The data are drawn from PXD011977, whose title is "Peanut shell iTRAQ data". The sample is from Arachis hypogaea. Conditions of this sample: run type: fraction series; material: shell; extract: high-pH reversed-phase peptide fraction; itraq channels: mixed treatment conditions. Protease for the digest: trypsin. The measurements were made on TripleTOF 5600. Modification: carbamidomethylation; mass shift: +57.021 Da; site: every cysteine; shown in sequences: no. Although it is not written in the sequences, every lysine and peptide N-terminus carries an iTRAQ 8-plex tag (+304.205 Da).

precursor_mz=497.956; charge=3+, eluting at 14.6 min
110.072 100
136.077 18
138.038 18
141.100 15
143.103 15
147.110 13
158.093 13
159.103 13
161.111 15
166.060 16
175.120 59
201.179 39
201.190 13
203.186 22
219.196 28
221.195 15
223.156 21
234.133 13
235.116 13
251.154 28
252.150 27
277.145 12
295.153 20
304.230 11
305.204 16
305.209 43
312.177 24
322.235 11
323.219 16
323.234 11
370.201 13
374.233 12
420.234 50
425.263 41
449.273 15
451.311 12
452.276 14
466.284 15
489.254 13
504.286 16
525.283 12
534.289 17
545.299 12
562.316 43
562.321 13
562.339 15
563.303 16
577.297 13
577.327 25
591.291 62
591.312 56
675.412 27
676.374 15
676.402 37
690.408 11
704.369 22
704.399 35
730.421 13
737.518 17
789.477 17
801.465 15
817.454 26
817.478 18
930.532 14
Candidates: {"DNGLLLHIHR": "99%"}
Molecular formula: C59[13C]7H110N21[15N]O17 | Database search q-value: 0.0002 | Neutral mass: 1490.846 Da | Residues whose order the peaks leave open: none
Interpreted peaks: immonium H 110.07 | y1-NH3+ 158.09 | y1+ 175.12 | y2-NH3+ 295.15 | y2+ 312.18 | b1+ 420.23 | y3+ 425.26 | b2+ 534.29 | y4-NH3+ 545.30 | y4+ 562.32 | a3+ 563.30 | b3+ 591.31 | y5+ 675.41 | b4+ 704.40 | a5+ 789.48 | b5+ 817.48
Likely also present: SGQIALNSIQR (3+, m/z 497.62): b3+ 577.33 | b4+ 690.41 | y6+ 730.42 | y7+ 801.47